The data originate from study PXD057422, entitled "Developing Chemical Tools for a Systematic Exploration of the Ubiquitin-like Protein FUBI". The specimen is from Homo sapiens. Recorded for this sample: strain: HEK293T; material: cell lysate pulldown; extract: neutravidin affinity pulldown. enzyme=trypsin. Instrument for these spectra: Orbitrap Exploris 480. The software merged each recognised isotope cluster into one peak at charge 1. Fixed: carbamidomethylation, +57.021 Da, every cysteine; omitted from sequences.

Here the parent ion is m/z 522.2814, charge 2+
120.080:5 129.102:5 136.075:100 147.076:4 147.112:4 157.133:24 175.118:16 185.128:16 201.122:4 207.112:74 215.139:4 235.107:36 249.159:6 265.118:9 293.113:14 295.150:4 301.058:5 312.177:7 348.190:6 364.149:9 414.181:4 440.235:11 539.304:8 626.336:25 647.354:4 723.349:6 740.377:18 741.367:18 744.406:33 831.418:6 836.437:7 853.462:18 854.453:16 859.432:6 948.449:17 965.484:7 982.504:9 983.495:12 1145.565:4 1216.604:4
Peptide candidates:
#1 ALDPGCVLAK (85%)
#2 none of these (15%)
PTMs: only the fixed ones
Calculated mass: 1042.5481 Da
Bond coverage: 4 of 9
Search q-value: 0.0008
Observed mass: 1042.548 Da
Residues the ladder does not order: A1-L2, G5-A9
Annotated peaks: 147.112 = y1; 647.354 = y6; 744.406 = y7; 859.432 = y8; 185.128 = b2; 129.102 = y1-H2O; 201.122 = y2-NH3; 157.133 = a2